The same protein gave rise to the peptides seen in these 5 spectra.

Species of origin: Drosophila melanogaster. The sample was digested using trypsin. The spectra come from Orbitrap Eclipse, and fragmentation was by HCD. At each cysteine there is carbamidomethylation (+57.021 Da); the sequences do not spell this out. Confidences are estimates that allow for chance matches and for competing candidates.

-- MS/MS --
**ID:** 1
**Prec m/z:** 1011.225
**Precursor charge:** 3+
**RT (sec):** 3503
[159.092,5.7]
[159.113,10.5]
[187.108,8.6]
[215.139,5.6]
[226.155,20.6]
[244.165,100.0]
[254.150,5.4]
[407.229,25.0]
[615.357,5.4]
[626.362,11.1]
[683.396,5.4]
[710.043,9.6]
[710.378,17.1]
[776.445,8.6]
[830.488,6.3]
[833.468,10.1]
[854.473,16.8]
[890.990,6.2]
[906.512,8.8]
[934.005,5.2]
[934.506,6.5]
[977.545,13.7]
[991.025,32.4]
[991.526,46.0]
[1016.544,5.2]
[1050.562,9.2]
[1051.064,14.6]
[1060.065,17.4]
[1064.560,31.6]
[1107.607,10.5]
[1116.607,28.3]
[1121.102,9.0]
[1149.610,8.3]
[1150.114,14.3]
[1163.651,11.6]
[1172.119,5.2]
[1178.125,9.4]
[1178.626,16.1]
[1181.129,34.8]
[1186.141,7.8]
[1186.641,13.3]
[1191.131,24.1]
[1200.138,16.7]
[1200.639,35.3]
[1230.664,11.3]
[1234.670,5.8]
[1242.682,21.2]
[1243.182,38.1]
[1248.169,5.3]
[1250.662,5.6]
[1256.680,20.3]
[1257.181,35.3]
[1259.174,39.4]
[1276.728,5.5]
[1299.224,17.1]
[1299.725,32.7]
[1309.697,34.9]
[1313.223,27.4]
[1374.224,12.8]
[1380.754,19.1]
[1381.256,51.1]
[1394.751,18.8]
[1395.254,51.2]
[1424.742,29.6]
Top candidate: LLQRDVEIRLESVNNSNFIGTILYPK
Confidence: 99%
Explained peaks: y2-18 226.155; y2 244.165; y3 407.229; b5 626.362; b11(2+) 683.396; b13(2+) 776.445; b14(2+) 833.468; b7 854.473; b16(2+) 934.005; b16(2+) M+1 934.506; b17(2+) 991.025; b17(2+) M+1 991.526; b18(2+) 1064.560; b19(2+) 1121.102; b20(2+) 1149.610; b20(2+) M+1 1150.114; b21-18(2+) 1191.131; b21(2+) 1200.138; b21(2+) M+1 1200.639; b22-17(2+) 1248.169; b22(2+) 1256.680; b22(2+) M+1 1257.181; b23(2+) 1313.223; b24(2+) 1394.751; b24(2+) M+1 1395.254
Likely interfering peptide: SVTETGVELSNEERNLLSVAYKNVVGAR (3+), giving b2 187.108; y6 615.357; y8 906.512; y9 977.545; y11 1163.651; y12 1276.728

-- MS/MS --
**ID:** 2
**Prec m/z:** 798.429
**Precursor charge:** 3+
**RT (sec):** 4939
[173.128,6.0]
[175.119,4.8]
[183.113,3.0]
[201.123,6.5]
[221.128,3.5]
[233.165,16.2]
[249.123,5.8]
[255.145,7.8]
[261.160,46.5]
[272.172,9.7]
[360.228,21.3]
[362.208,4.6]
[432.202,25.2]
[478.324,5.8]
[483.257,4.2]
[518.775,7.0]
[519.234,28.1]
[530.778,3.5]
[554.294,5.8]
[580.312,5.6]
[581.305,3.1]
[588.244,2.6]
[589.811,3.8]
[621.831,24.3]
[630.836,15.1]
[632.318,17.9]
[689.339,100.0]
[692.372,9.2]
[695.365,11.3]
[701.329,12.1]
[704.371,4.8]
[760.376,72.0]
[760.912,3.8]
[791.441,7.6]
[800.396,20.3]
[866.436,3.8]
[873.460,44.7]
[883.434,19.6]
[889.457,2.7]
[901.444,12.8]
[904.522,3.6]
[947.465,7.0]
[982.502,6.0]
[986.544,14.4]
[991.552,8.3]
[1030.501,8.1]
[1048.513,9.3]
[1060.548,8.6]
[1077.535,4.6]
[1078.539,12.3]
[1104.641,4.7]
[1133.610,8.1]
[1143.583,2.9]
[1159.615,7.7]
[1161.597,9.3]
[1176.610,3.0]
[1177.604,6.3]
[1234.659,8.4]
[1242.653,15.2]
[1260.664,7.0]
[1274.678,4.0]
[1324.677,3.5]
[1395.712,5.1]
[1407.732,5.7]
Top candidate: IFVPKDSCLVTFLLAGISCPR
Confidence: 99%
Explained peaks: internal VT-28 173.128; y1 175.119; internal VT-18 183.113; internal VT 201.123; internal TF-28 221.128; a2 233.165; internal TF 249.123; y2-17 255.145; b2 261.160; y2 272.172; b3 360.228; internal TFL 362.208; y3 432.202; y4 519.234; b9(2+) 530.778; b10(2+) 580.312; internal PKDSC 588.244; b11-18(2+) 621.831; b11(2+) 630.836; y5 632.318; y6 689.339; b12-18(2+) 695.365; internal PKDSCL 701.329; b12(2+) 704.371; y7 760.376; b13(2+) 760.912; y8 873.460; b8 947.465; y9 986.544; b9 1060.548; y10 1133.610; b10 1159.615; y11 1234.659; b11-18 1242.653; b11 1260.664; b12 1407.732
Likely interfering peptide: EIHSTGAGLVAAALISIVPGYISR (3+), giving y6 692.372; y7 791.441; b9 866.436; y8 904.522; y9 991.552; y10 1104.641

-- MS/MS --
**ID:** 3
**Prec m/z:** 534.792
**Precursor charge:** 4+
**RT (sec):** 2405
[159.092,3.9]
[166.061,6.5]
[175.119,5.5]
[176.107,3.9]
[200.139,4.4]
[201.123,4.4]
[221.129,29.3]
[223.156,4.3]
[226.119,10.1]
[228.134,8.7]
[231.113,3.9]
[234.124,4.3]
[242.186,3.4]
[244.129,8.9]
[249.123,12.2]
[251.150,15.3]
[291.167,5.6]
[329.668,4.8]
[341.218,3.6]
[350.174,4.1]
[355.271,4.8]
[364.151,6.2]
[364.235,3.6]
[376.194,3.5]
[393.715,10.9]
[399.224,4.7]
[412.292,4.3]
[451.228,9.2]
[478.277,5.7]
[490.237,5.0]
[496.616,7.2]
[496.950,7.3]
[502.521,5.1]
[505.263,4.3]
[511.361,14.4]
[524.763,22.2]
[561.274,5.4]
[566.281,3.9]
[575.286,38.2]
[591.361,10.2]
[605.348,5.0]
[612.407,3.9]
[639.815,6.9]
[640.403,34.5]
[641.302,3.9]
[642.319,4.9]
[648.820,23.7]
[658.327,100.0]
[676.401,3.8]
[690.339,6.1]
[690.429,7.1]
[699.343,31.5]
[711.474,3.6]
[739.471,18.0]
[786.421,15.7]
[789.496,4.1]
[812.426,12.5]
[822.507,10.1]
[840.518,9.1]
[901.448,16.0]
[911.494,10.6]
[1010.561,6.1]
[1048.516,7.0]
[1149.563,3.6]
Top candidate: KLIGVEVTFTFDKPANSNR
Confidence: 99%
Explained peaks: y1 175.119; internal VT 201.123; internal TF-28 221.129; internal TF-18 231.113; b2 242.186; internal DK 244.129; internal TF 249.123; y6(2+) 329.668; y9(3+) 350.174; b3 355.271; internal TFD 364.151; y3 376.194; y7(2+) 393.715; internal IGVE 399.224; b4 412.292; y8(2+) 451.228; y4 490.237; b5 511.361; y9(2+) 524.763; y5 561.274; y10-18(2+) 566.281; y10(2+) 575.286; a6 612.407; y11-18(2+) 639.815; b6 640.403; y6-17 641.302; y11(2+) 648.820; y6 658.327; y12-18(2+) 690.339; y12(2+) 699.343; a7 711.474; b7 739.471; y7 786.421; b8-18 822.507; b8 840.518; y8 901.448; y9 1048.516; y10 1149.563

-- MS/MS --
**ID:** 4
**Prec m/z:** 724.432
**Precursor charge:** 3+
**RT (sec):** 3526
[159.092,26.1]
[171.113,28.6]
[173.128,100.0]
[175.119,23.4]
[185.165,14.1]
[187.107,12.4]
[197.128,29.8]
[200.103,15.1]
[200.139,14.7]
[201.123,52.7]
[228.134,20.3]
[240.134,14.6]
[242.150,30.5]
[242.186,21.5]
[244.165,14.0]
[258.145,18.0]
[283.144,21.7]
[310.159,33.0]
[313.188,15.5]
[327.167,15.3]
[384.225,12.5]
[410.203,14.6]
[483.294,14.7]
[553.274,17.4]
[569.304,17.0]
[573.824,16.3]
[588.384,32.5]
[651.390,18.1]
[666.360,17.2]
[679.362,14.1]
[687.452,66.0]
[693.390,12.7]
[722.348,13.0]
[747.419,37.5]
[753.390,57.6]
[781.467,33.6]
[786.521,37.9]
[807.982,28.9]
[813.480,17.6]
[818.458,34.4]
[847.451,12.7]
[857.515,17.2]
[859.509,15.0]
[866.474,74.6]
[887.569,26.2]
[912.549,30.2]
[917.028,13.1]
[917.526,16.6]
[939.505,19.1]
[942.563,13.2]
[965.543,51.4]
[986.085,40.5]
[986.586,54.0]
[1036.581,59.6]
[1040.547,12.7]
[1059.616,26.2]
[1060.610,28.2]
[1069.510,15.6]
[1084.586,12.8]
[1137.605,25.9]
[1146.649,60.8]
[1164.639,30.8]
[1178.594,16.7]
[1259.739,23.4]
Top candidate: SLSGIVKQVLSGDTVVIRATK
Confidence: 99%
Explained peaks: a2 173.128; b2 201.123; internal LSG-18 240.134; internal LSG 258.145; b4-18 327.167; y11(2+) 573.824; y5 588.384; y6 687.452; b14(2+) 693.390; y7 786.521; y15(2+) 807.982; b8 813.480; y16(2+) 857.515; y8 887.569; b9 912.549; y18(2+) 942.563; y19(2+) 986.085; y19(2+) M+1 986.586; y10 1059.616; y11 1146.649; y12 1259.739

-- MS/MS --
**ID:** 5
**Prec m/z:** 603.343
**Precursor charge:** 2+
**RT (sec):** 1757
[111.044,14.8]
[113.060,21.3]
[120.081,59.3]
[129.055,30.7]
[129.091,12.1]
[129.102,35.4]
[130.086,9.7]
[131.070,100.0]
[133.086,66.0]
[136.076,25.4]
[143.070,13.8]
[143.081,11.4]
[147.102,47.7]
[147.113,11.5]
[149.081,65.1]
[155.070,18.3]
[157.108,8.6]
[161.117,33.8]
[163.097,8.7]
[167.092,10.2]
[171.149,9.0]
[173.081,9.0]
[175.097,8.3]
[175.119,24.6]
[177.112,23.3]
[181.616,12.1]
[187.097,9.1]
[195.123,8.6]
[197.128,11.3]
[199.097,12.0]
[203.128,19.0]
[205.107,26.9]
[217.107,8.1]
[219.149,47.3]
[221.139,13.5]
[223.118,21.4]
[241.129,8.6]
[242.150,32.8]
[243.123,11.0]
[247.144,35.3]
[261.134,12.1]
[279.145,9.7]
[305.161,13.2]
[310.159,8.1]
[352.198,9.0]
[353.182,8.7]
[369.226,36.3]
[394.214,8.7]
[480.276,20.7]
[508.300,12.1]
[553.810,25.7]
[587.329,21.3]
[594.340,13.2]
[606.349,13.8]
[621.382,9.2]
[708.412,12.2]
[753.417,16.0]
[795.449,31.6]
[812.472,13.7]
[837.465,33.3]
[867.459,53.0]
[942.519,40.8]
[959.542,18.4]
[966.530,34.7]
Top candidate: VFFSSIRPPR
Confidence: 99%
Explained peaks: immonium F 120.081; y1-18 157.108; y1 175.119; a2 219.149; b2 247.144; y3-17 352.198; y3 369.226; b3 394.214; y8(2+) 480.276; y4-17 508.300; y9(2+) 553.810; parent-18(2+) 594.340; y5-17 621.382; y6-17 708.412; y7-17 795.449; y7 812.472; b7 837.465; y8-17 942.519; y8 959.542
Likely interfering peptide: AAVVNFTSSLAK (2+), giving b2 143.081; y1 147.113; b3 242.150; y6 606.349; y7 753.417; y8 867.459; y9 966.530

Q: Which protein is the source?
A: Staphylococcal nuclease domain-containing protein 1 (Tudor-SN, Q9W0S7).

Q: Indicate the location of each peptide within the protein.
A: SLSGIVKQVLSGDTVVIRATK (24-44), KLIGVEVTFTFDKPANSNR (90-108), LLQRDVEIRLESVNNSNFIGTILYPK (261-286), VFFSSIRPPR (373-382), IFVPKDSCLVTFLLAGISCPR (552-572).

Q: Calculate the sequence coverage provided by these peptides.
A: Together they cover 97 out of 926 residues (10%).